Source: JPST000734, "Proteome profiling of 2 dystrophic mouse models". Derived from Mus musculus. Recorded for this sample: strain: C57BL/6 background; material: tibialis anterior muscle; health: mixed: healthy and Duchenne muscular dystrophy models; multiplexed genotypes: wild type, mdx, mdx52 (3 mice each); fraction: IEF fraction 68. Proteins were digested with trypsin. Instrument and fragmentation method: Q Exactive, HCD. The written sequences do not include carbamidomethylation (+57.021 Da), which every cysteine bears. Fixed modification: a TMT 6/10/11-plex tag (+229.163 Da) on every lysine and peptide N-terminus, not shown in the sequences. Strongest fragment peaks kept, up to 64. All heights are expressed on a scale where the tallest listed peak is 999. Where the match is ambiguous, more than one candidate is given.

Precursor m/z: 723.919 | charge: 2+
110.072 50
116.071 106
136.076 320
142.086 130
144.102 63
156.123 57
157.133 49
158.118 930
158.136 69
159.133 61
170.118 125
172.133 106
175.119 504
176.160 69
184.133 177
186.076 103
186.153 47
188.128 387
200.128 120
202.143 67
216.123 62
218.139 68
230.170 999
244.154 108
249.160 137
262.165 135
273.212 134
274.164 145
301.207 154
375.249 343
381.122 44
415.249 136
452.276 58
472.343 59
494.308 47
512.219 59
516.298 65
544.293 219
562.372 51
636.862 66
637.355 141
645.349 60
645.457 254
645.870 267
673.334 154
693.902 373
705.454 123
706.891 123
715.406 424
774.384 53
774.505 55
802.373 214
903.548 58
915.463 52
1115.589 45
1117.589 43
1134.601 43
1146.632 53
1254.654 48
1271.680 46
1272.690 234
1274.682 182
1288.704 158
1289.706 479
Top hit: ANEEELKR - confident
Molecular formula: C56[13C]8H109N15[15N]2O20
Intensity explained: 35%
Protein's organism: Mus musculus
Measured neutral mass: 1445.823 Da
Peak assignments: y1 +R 175.12, y3 +LK 645.46, y4 +E 774.51, y5 +E 903.55, y5²⁺ 452.28, y7 +NE 1146.63, b1 +A 301.21, b2 +N 415.25, b3 +E 544.29, b4 +E 673.33, b5 +E 802.37, b6 +L 915.46, b7²⁺ +K 636.86, a1 273.21, a3 516.30, a5 774.38, precursor-NH3²⁺ 715.41, whole tag 230.17